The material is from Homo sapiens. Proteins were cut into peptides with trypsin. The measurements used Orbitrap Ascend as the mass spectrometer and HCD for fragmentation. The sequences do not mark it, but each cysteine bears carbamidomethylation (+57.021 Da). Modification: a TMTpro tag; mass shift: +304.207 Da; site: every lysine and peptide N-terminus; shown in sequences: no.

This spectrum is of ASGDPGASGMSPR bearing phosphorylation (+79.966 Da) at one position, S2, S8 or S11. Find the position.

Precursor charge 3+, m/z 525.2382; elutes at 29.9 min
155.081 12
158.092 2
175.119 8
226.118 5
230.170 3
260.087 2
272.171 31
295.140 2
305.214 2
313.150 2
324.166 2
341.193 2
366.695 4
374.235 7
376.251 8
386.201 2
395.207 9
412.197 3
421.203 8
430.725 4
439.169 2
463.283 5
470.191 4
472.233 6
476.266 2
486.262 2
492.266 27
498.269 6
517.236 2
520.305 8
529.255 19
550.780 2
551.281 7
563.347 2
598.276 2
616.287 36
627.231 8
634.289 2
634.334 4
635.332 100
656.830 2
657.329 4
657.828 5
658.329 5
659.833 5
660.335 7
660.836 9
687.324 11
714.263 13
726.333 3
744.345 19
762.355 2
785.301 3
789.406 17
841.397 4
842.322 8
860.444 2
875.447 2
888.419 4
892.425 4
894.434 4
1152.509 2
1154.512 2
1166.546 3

For y3 at 439.169 and y5 at 627.231, S11 gives a match and placement on S8 gives none. Ion evidence (b4 at 635.332, y6 at 714.263 and b6 at 789.406) fits S11, not S2. It sits on S11: ASGDPGASGMS(ph)PR.

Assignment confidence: near certain, 99%
Peak identities:
ion	m/z
PG internal	155.081
y1-NH3	158.092
y1	175.119
PGA internal	226.118
SGD internal	260.087
y2	272.171
tag ion	305.214
PGAS internal	313.150
y3-H3PO4	341.193
b1	376.251
y9-H3PO4 2+	421.203
y3	439.169
b2	463.283
y9 2+	470.191
y4-H3PO4	472.233
b3	520.305
y5-H3PO4	529.255
y6-H3PO4	616.287
y5	627.231
b4	635.332
y7-H3PO4	687.324
y6	714.263
y8-H3PO4	744.345
y7	785.301
b6	789.406
y9-H3PO4	841.397
y8	842.322
b7	860.444